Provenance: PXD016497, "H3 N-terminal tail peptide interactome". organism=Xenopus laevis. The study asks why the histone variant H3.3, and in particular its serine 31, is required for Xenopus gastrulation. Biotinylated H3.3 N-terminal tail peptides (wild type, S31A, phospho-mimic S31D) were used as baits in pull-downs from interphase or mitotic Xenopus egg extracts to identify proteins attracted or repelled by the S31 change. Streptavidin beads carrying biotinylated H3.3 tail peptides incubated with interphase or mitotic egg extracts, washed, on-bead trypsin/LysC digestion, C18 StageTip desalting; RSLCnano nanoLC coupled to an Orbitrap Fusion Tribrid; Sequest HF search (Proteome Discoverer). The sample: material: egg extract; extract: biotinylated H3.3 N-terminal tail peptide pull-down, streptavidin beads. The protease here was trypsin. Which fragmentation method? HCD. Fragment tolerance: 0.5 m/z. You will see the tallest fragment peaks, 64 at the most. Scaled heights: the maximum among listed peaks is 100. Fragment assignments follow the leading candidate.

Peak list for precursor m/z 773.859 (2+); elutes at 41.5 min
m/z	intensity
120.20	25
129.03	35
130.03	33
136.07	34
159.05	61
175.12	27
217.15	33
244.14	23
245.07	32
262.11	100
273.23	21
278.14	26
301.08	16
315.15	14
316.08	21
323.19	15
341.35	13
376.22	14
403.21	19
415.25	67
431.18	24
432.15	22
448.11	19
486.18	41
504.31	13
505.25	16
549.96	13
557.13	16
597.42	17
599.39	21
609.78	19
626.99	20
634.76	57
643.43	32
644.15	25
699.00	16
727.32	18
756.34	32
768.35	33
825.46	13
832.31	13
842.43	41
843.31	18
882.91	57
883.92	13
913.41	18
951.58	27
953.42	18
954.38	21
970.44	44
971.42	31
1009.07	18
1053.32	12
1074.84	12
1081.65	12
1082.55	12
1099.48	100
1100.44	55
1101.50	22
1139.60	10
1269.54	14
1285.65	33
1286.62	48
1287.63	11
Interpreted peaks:
| m/z | ion |
|---|---|
| 278.14 | y2 |
| 415.25 | y3 |
| 486.18 | y4 |
| 599.39 | y5 |
| 727.32 | y6 |
| 842.43 | y7 |
| 970.44 | y8 |
| 1099.48 | y9 |
| 1285.65 | y10 |
| 643.43 | y10^2 |
| 262.11 | b2 |
| 448.11 | b3 |
| 1269.54 | b10 |
| 129.03 | y1-H2O |
| 953.42 | y8-NH3 |
| 244.14 | b2-H2O |
| 245.07 | b2-NH3 |
| 431.18 | b3-NH3 |
| 159.05 | immonium W |
| 843.31 | y7 isotope |
| 971.42 | y8 isotope |
| 1100.44 | y9 isotope |
Peptide matches: {"FNWEQDQIAHMK": "almost certain, 99%"}
Mods: none; Elemental formula: C69H99N19O20S; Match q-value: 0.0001; Precursor neutral mass: 1545.703 Da